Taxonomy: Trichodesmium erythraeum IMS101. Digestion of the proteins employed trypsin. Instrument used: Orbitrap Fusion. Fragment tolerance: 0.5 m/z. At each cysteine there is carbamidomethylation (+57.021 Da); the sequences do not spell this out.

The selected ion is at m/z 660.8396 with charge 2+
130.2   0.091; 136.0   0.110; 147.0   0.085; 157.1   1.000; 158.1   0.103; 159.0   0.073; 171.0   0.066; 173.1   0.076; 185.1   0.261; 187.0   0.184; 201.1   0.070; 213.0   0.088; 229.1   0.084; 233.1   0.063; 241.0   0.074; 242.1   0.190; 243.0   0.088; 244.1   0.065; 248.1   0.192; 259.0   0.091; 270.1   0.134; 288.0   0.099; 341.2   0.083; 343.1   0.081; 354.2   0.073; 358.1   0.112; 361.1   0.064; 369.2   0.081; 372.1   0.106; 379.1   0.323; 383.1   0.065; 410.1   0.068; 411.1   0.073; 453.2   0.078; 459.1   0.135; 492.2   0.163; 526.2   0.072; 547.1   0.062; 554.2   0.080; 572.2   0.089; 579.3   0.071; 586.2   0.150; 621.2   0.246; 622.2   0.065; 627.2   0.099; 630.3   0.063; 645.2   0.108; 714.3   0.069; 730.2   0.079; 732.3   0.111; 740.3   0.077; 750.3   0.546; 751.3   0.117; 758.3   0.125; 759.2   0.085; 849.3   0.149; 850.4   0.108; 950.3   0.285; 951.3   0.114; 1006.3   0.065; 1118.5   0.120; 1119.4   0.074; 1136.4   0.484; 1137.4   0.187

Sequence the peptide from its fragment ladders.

For the precursor at m/z 660.8396 in charge state 2+, the neutral mass is 1319.665 Da.

Start at 19.018 (water plus a proton) and follow the y series from the C-terminus:
y1 147.0: +128.0 = K/Q
y2 248.1: +101.1 = T
y3 379.1: +131.0 = M
y4 492.2: +113.1 = L/I
y5 621.2: +129.0 = E
y6 750.3: +129.1 = E
y7 849.3: +99.0 = V
y8 950.3: +101.0 = T
y? 1136.4: +186.1 = possibly W, or A + D, or E + G, or S + V
End of the y ladder to MH+: 184.3 = possibly A + L/I, or P + S

The b ions, taken from the N-terminus, build up from a proton (1.007):
b2 185.1: +184.1 = possibly A + L/I, or P + S
b3 242.1: +57.0 = G

b 242.1 plus y 950.3 differs from the neutral mass plus two protons by 129.3 = E

From these steps alone: <gap 184.1>GETVEELMT(K/Q). L stands for leucine or isoleucine, which have the same mass.

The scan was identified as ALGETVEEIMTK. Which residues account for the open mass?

Gap 184.1 -> AL (184.121)
The peptide's calculated mass is 1319.664 Da.

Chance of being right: 0.99
Peak annotations:
  147.0 y1+
  157.1 a2+
  185.1 b2+
  242.1 b3+
  248.1 y2+
  343.1 a4+
  361.1 y3-H2O+
  379.1 y3+
  492.2 y4+
  554.2 b6-NH3+
  621.2 y5+
  622.2 y5+ iso1
  732.3 y6-H2O+
  750.3 y6+
  751.3 y6+ iso1
  849.3 y7+
  950.3 y8+
  951.3 y8+ iso1
  1118.5 y10-H2O+
  1136.4 y10+
  1137.4 y10+ iso1